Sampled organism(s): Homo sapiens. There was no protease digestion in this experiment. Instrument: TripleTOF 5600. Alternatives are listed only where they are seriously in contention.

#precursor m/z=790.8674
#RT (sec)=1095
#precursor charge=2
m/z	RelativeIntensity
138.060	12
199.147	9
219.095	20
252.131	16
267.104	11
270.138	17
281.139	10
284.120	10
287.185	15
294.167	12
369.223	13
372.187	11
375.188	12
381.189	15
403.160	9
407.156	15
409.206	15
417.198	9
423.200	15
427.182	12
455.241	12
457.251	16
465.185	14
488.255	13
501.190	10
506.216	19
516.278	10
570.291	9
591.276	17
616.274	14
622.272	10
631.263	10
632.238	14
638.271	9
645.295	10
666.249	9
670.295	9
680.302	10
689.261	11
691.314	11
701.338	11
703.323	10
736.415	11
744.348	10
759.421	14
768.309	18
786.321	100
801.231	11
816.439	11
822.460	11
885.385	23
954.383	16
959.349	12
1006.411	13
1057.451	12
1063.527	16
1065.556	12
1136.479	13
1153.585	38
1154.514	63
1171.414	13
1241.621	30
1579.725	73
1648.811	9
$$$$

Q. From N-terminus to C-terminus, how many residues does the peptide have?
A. Residues: 15.

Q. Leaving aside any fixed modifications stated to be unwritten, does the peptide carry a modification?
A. Modifications to report: none.

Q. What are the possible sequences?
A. EPLSPATVPGMHTED
Confidence in the match: confident, 99%

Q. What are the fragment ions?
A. 501.19: y_4; 632.24: y_5; 689.26: y_6; 786.32: y_7; 885.39: y_8; 1057.45: y_10; 1154.51: y_11; 768.31: y_7-18; 409.21: b_4-18

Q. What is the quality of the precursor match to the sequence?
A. The calculated m/z equals 790.8667; accordingly, the error equals +0.9 ppm.